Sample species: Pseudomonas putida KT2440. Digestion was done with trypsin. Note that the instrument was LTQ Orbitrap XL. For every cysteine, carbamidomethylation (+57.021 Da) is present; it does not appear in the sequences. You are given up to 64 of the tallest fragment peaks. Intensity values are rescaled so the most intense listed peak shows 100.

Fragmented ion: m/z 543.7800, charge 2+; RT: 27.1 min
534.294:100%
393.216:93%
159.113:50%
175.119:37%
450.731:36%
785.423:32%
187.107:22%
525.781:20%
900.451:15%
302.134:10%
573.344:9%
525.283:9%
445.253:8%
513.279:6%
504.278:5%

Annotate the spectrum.
y1 (175.119), y4 (445.253), y5 (573.344), y7 (785.423), y7^2+ (393.216), y8 (900.451), y8^2+ (450.731), b2 (187.107), b3 (302.134), a2 (159.113)

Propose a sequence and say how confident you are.
SVDPDKAQAR
ID confidence: 99%
Not ruled out: none close

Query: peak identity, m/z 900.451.
Peak m/z 900.451 -> y8: the last 8 residues (DPDKAQAR), charge 1+.